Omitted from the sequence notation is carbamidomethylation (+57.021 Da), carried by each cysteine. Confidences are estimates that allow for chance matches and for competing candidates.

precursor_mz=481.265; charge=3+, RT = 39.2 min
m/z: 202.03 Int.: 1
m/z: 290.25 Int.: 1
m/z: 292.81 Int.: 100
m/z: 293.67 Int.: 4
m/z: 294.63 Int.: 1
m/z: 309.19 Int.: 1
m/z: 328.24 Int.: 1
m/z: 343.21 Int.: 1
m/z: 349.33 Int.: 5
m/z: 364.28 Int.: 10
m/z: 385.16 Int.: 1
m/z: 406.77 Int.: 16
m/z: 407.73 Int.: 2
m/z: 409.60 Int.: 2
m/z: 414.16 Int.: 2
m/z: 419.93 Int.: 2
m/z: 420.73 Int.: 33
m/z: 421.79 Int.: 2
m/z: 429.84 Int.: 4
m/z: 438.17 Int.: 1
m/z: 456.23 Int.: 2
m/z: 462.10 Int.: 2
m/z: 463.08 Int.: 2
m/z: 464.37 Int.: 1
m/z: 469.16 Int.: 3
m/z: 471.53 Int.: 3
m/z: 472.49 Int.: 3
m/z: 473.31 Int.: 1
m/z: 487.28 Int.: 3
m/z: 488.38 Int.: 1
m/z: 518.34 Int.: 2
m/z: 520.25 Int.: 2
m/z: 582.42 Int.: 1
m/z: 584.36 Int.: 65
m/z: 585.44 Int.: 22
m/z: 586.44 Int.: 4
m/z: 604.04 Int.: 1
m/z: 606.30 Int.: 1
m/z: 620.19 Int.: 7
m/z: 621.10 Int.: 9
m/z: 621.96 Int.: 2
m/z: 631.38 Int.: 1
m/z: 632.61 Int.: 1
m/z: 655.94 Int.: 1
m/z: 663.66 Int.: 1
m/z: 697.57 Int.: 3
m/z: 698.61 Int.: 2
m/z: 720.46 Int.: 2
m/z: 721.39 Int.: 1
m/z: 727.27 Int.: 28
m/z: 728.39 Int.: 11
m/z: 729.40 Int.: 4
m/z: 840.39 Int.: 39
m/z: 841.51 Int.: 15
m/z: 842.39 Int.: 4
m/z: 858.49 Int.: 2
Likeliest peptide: EAAMRGEIPGLK(ac)K (85%) / EAAMRGEIPGLKK(ac) (10%)
Positional isomers that this scan does not fully resolve.
Formula: C62H108N18O19S; Monoisotopic mass: 1440.7759 Da; Cleavages seen: 5 of 12; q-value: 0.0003; Measured neutral mass: 1440.773 Da
What each peak is, taking the likeliest candidate: y5++ = 292.81, y5+ = 584.36, b8-H2O+ = 840.39, b8-H2O++ = 420.73, b7-H2O+ = 727.27, y5+ 13C = 585.44, b8-H2O+ 13C = 841.51, b7-H2O+ 13C = 728.39, b7-H2O++ = 364.28, y11++ = 621.10, y6++ = 349.33, b8++ = 429.84, y4+ = 487.28, y6+ = 697.57, y9++ = 520.25, y4+ 13C = 488.38

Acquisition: The digestion used trypsin. The instrument was LTQ Orbitrap Elite, and the fragmentation method was CID. Fragments were measured at unit resolution, so match them within 0.5 m/z.